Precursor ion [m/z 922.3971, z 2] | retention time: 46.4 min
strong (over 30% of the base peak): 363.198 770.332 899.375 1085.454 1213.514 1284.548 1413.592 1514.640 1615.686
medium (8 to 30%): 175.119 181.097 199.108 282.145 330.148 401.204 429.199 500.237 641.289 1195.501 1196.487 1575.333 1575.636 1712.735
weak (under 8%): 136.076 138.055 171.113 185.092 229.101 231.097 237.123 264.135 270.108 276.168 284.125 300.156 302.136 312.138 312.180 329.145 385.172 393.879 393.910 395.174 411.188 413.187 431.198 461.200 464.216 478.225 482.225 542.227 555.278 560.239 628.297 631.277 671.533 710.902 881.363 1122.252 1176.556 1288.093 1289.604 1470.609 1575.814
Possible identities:
- MPTTEAQWEEYDSTR: almost certain
Modifications: none | Calculated mass: 1842.7730 Da | Explained intensity: 87% | Backbone bonds with an ion: 14 of 14 | Protein's organism: Schistosoma mansoni
Explained peaks: 1085.454 = y8, 1284.548 = y10, 1213.514 = y9, 1615.686 = y13, 899.375 = y7, 1413.592 = y11, 1514.640 = y12, 770.332 = y6, 363.198 = y3, 1196.487 = y9-17, 330.148 = b3, 641.289 = y5, 282.145 = int PTT-18, 181.097 = int PT-18, 199.108 = int PT, 1712.735 = y14, 1195.501 = y9-18, 175.119 = y1, 500.237 = int PTTEA, 429.199 = int PTTE, 631.277 = b6, 171.113 = int PT-28, 478.225 = y4, 312.138 = b3-18, 229.101 = b2, 302.136 = int TEA, 300.156 = int PTT, 560.239 = b5, 542.227 = b5-18, 413.187 = b4-18, 628.297 = int PTTEAQ, 276.168 = y2, 881.363 = y7-18, 431.198 = b4, 231.097 = int TE, 136.076 = imm. Y, 284.125 = int TEA-18, 329.145 = int EAQ, 461.200 = y4-17

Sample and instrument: Sample source (organism): Schistosoma mansoni. The sample: material: esophageal fragment; time: adult, 45 days after mouse infection. Protease used: trypsin.